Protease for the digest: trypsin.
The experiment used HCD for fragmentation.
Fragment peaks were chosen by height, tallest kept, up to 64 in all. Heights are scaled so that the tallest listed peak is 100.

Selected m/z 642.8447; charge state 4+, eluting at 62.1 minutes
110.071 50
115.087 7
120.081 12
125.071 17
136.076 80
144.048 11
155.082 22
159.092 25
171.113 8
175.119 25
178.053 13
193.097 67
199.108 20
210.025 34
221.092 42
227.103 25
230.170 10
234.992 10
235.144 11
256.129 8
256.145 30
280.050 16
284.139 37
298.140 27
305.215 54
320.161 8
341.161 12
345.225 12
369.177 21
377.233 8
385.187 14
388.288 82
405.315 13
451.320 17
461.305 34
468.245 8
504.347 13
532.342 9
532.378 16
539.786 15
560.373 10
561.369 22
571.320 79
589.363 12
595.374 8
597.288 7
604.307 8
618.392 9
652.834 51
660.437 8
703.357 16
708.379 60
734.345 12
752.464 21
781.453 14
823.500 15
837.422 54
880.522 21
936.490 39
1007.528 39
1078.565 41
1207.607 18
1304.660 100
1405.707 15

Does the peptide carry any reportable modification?
Yes, the peptide bears a TMTpro tag on K4.

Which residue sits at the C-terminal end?
It is arginine (R).

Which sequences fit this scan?
GYVK(tmtpro)AGPWTPEAAVEHPEAVR
Confidence: 0.99
Could also be: none found

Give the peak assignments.
H immonium = 110.071; Y immonium = 136.076; GP internal = 155.082; W immonium = 159.092; AV internal = 171.113; y1+ = 175.119; a2+ = 193.097; TP internal = 199.108; b2+ = 221.092; PE internal = 227.103; PW-CO internal = 256.145; PW internal = 284.139; PEA internal = 298.140; cleaved tag = 305.215; b3+ = 320.161; GPW internal = 341.161; y3+ = 345.225; PEAA internal = 369.177; PWT internal = 385.187; PEAAV internal = 468.245; K(tmtpro)A internal = 504.347; VK(tmtpro) internal = 532.378; y10++ = 539.786; K(tmtpro)AG internal = 561.369; y5+ = 571.320; PEAAVE internal = 597.288; y11++ = 604.307; y12++ = 652.834; VK(tmtpro)AG internal = 660.437; y13++ = 703.357; y6+ = 708.379; b4+ = 752.464; b5+ = 823.500; y7+ = 837.422; b6+ = 880.522; y8+ = 936.490; y9+ = 1007.528; y10+ = 1078.565; y11+ = 1207.607; y12+ = 1304.660; y13+ = 1405.707

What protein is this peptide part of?
Betaine--homocysteine S-methyltransferase 1 (Bhmt, O35490, Mus musculus), residues 37 to 57; the same sequence is also encoded elsewhere (other genes: 1).

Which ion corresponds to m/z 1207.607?
The peak at m/z 1207.607 is the ion y11+, which here means the last 11 residues (EAAVEHPEAVR), charge 1+.